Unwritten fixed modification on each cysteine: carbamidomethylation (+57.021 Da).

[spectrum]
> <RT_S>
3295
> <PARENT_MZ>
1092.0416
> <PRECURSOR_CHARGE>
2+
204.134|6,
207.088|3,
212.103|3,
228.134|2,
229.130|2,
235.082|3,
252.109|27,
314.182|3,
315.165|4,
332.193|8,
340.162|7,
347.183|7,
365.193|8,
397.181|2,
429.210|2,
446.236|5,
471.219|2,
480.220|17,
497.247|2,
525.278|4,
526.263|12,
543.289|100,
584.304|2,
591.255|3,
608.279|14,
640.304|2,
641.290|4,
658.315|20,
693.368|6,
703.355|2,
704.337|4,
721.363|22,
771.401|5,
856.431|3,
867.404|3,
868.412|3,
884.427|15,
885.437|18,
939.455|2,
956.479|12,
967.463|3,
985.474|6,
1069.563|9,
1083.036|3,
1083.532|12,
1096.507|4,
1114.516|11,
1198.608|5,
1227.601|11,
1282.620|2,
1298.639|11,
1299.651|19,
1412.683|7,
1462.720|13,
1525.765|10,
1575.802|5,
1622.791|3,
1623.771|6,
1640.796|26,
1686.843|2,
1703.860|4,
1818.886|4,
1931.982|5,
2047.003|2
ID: HNLDQLYTELANIDPNQGK
Posterior probability: 99%
Modifications: none
Bond coverage: 16 of 18
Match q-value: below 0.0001
Source protein: Outer membrane protein A (ompA, A0A6L9JDQ2)
Species: Photorhabdus laumondii
Order not fixed by the main ion series: H1-N2, G18-K19
Assigned peaks:
204.134 → y2
212.103 → PN internal
228.134 → NL internal
235.082 → b2-NH3
252.109 → b2
314.182 → y3-H2O
315.165 → y3-NH3
332.193 → y3
340.162 → PNQ internal
347.183 → b3-H2O
365.193 → b3
397.181 → PNQG internal
429.210 → y4-NH3
446.236 → y4
471.219 → NLDQ internal
480.220 → b4
526.263 → y5-NH3
543.289 → y5
591.255 → b5-NH3
608.279 → b5
640.304 → y6-H2O
641.290 → y6-NH3
658.315 → y6
693.368 → a6
703.355 → b6-H2O
704.337 → b6-NH3
721.363 → b6
771.401 → y7
856.431 → a7
867.404 → b7-NH3
868.412 → y8-NH3
884.427 → b7
885.437 → y8
939.455 → y9-NH3
956.479 → y9
967.463 → b8-H2O
985.474 → b8
1069.563 → y10
1083.036 → parent-H2O²⁺
1083.532 → parent-NH3²⁺
1096.507 → b9-H2O
1114.516 → b9
1198.608 → y11
1227.601 → b10
1282.620 → y12-NH3
1298.639 → b11
1299.651 → y12
1412.683 → b12
1462.720 → y13
1525.765 → b13
1575.802 → y14
1622.791 → b14-H2O
1623.771 → b14-NH3
1640.796 → b14
1686.843 → y15-NH3
1703.860 → y15
1818.886 → y16
1931.982 → y17

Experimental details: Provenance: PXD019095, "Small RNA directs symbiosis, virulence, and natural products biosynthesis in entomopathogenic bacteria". Sample from Photorhabdus laumondii. The digest was prepared with trypsin. MS/MS acquired on Q Exactive.